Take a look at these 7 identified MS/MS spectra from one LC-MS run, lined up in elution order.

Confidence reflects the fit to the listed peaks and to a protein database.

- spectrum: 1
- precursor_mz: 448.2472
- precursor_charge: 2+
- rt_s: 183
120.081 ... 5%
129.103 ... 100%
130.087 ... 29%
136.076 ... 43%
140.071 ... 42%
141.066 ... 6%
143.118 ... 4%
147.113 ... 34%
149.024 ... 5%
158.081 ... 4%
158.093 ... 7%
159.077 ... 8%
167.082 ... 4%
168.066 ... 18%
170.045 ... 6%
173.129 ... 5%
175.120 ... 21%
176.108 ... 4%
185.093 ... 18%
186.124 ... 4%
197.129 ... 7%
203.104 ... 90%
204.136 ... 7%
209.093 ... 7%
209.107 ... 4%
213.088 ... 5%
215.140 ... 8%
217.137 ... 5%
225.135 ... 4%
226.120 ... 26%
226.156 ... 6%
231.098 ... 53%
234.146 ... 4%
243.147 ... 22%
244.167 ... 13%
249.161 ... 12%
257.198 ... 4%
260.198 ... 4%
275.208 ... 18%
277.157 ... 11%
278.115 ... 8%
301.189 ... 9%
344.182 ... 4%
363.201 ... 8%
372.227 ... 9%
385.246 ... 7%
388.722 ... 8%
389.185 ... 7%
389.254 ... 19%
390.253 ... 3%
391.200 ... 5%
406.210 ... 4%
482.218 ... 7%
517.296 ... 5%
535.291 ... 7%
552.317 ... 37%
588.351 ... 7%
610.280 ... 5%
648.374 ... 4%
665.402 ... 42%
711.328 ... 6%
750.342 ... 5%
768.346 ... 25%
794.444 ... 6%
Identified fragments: y1 (147.113), y2 (275.208), y3 (389.254), y4 (552.317), y5 (665.402), y6 (794.444), b2 (231.098), b3 (344.182), y1-H2O (129.103), y1-NH3 (130.087), y2-H2O (257.198), y3-NH3 (372.227), y4-NH3 (535.291), y5-NH3 (648.374), y6-H2O 2+ (388.722), b2-H2O (213.088), a2 (203.104), internal NK (243.147), internal IY-CO (249.161), internal IY (277.157), internal YN (278.115), internal IYN (391.200), internal YNK (406.210), immonium Y (136.076)
Candidate: TEIYNKK
Estimated confidence: very high
Modifications: none
Theoretical neutral mass: 894.4811 Da
Backbone bonds with an ion: 6 of 6

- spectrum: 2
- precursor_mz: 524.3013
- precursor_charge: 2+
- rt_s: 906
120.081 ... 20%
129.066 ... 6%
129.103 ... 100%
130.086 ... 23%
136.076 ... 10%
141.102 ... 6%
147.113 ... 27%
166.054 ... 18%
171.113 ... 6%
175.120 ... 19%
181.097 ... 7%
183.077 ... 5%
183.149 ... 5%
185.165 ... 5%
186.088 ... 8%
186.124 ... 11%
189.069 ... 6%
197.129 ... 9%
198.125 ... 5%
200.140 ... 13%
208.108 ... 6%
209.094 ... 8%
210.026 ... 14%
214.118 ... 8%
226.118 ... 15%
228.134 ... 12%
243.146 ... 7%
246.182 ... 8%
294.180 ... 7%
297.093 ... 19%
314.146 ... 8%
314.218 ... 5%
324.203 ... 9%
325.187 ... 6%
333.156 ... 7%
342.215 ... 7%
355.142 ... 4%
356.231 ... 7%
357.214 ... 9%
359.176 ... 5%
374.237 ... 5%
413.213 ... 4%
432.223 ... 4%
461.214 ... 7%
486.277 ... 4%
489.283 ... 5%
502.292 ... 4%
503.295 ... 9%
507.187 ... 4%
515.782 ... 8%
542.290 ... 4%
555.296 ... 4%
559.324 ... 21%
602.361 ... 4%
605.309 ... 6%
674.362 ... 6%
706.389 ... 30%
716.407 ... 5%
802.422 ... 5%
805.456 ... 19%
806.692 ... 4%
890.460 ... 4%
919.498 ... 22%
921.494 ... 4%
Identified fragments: y1 (147.113), y2 (246.182), y3 (374.237), y5 (559.324), y6 (706.389), y7 (805.456), y8 (919.498), b2 (243.146), b3 (342.215), b4 (489.283), b6 (674.362), b7 (802.422), y1-H2O (129.103), y1-NH3 (130.086), y3-H2O (356.231), y3-NH3 (357.214), y5-NH3 (542.290), b2-NH3 (226.118), b3-H2O (324.203), b3-NH3 (325.187), a3 (314.218), internal GQQ (314.146), internal FGQ (333.156), internal GQQV (413.213), internal VFGQ (432.223), internal FGQQ (461.214), immonium F (120.081)
Candidate: KNVFGQQVK
Estimated confidence: very high
Modifications: none
Theoretical neutral mass: 1046.5873 Da
Backbone bonds with an ion: 7 of 8

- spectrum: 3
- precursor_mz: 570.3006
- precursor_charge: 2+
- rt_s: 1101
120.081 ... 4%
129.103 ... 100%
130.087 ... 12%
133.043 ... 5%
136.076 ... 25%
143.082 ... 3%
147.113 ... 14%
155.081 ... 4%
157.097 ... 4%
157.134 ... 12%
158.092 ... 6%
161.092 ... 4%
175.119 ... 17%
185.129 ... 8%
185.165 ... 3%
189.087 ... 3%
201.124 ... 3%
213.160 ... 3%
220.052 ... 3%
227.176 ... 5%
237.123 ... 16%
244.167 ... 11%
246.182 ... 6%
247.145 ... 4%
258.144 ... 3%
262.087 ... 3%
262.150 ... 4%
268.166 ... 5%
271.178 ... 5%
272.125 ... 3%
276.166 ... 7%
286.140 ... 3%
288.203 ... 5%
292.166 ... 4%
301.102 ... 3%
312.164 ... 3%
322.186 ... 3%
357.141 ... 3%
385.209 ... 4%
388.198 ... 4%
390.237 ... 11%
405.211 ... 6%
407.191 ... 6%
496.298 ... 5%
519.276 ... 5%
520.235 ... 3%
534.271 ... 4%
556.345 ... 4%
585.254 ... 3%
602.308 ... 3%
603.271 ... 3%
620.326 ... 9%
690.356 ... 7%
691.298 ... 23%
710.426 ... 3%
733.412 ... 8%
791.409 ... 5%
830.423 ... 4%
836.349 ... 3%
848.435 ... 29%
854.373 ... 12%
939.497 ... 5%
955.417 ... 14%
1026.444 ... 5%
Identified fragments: y1 (147.113), y2 (246.182), y4 (390.237), y5 (519.276), y6 (620.326), y7 (733.412), y8 (848.435), b2 (292.166), b3 (407.191), y1-H2O (129.103), y1-NH3 (130.087), y6-H2O (602.308), y8-H2O (830.423), immonium Y (136.076)
Candidate: YKDLTEGSVK
Estimated confidence: very high
Modifications: none
Theoretical neutral mass: 1138.5870 Da
Backbone bonds with an ion: 7 of 9

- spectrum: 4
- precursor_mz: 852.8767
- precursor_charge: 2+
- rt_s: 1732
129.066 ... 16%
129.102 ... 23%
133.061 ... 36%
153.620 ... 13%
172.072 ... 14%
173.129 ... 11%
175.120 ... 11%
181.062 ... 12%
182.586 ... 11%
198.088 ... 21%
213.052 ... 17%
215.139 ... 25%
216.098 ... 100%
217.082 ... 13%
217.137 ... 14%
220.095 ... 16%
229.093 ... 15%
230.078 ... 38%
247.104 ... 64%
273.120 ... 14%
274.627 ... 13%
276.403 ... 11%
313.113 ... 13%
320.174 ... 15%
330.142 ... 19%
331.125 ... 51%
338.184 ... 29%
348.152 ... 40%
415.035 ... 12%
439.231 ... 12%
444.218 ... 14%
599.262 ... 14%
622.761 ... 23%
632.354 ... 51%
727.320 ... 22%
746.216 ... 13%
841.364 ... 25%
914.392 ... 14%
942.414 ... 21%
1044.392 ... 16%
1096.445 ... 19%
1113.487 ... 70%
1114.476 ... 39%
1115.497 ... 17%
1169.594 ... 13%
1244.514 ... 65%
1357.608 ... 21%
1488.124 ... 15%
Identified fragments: y1 (133.061), y2 (247.104), y3 (348.152), b3 (338.184), b4 (439.231), b5 (599.262), b6 (727.320), b7 (841.364), b8 (942.414), b10 (1113.487), b11 (1244.514), b11 2+ (622.761), b12 (1357.608), y2-H2O (229.093), y2-NH3 (230.078), y3-H2O (330.142), y3-NH3 (331.125), b3-H2O (320.174), b10-NH3 (1096.445), a2 (173.129), internal GN (172.072), internal NT-H2O (198.088), internal IT (215.139), internal NT (216.098), internal NTG (273.120)
Candidate: TVHTC[+57.0215]QNTGNMITNN
Estimated confidence: very high
Modifications: carbamidomethylation on C5
Theoretical neutral mass: 1703.7356 Da
Backbone bonds with an ion: 11 of 14

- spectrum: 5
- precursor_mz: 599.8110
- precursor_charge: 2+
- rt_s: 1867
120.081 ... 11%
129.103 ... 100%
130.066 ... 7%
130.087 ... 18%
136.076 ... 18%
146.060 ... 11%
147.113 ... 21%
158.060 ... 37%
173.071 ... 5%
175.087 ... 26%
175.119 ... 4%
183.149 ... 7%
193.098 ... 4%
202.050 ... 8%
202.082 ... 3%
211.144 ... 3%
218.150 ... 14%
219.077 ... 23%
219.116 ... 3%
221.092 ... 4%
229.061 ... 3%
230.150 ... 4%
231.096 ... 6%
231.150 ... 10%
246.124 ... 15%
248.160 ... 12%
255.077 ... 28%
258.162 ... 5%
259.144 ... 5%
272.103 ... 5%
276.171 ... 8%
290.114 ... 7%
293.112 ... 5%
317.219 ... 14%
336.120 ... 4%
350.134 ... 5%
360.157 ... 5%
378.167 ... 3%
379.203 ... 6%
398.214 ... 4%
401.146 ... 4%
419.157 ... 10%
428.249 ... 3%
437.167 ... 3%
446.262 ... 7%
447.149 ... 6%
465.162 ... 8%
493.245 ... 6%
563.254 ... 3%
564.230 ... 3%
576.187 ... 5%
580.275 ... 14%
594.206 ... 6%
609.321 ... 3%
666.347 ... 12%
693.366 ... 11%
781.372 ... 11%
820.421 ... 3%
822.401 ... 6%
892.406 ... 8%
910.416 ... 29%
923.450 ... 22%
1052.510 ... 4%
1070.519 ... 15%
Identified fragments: y1 (147.113), y2 (248.160), y3 (379.203), y4 (493.245), y5 (580.275), y6 (693.366), y7 (822.401), y8 (923.450), y9 (1070.519), b2 (276.171), b7 (820.421), b9 (1052.510), y1-H2O (129.103), y1-NH3 (130.087), y2-H2O (230.150), y5-NH3 (563.254), b2-H2O (258.162), b2-NH3 (259.144), internal FTE-H2O (360.157), internal FTE (378.167), immonium F (120.081)
Candidate: KFTEISNMTK
Estimated confidence: very high
Modifications: none
Theoretical neutral mass: 1197.6064 Da
Backbone bonds with an ion: 9 of 9

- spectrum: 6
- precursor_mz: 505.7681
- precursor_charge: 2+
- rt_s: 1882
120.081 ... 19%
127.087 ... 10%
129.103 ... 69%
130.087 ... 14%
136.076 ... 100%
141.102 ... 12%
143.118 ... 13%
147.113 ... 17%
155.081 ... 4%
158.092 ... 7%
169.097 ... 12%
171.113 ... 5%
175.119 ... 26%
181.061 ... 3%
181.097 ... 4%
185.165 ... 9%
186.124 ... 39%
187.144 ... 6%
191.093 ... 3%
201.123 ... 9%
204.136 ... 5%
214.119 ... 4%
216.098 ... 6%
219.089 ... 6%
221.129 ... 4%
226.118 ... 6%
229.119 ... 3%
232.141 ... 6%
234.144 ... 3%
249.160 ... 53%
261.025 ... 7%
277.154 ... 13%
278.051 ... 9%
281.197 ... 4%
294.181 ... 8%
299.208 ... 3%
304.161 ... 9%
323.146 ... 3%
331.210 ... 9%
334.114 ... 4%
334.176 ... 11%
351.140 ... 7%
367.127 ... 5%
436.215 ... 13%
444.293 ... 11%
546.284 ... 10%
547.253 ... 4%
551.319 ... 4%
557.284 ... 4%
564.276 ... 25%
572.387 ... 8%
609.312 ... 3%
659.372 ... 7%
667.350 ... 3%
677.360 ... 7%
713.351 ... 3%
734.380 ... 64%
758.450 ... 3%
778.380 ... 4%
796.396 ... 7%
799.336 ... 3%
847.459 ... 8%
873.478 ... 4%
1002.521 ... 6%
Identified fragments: y1 (175.119), y4 (436.215), y5 (564.276), y6 (677.360), y7 (734.380), y8 (847.459), b2 (277.154), b3 (334.176), y1-NH3 (158.092), y5-NH3 (547.253), a2 (249.160), internal LG-CO (143.118), internal LG (171.113), internal QS (216.098), immonium Y (136.076)
Candidate: YLGIQSSSR
Estimated confidence: very high
Modifications: none
Theoretical neutral mass: 1009.5193 Da
Backbone bonds with an ion: 6 of 8
Likely co-fragmented peptide: GKISQEDADKIVGR [z=3] - b2 (186.124), y2 (232.141), b3 (299.208), y3 (331.210), y4 (444.293), y5 (572.387), y7 (758.450), y8 (873.478), y9 (1002.521)

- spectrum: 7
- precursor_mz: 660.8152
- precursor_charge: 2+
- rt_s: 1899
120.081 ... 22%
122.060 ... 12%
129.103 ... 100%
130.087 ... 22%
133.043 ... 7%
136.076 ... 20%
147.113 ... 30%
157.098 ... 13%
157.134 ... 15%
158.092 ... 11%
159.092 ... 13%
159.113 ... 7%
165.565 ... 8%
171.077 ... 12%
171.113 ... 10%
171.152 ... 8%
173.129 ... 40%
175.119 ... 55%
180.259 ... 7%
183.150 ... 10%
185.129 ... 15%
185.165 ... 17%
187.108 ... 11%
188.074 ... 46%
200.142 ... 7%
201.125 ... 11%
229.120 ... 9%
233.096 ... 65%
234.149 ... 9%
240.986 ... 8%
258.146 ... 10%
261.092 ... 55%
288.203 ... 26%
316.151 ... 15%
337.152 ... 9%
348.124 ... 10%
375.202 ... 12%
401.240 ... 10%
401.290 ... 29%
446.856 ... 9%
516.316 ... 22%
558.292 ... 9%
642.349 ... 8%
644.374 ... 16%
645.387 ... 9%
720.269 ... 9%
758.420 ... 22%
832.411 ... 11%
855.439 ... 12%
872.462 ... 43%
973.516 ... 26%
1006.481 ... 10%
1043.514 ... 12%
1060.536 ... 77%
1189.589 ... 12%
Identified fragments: y1 (175.119), y2 (288.203), y3 (401.290), y4 (516.316), y5 (644.374), y6 (758.420), y7 (872.462), y8 (973.516), y9 (1060.536), y10 (1189.589), b2 (261.092), b3 (348.124), y1-NH3 (158.092), y7-NH3 (855.439), y9-NH3 (1043.514), a2 (233.096), internal DL-CO (201.125), internal DL (229.120)
Candidate: MESTNNQDLIR
Estimated confidence: very high
Modifications: none
Theoretical neutral mass: 1319.6140 Da
Backbone bonds with an ion: 10 of 10

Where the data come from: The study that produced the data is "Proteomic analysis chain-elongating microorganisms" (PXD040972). The sample: organism: Clostridium kluyveri-dominated enrichment culture; material: cell pellet; medium: mineral medium. The protease used was trypsin. Acquired on Q Exactive with HCD.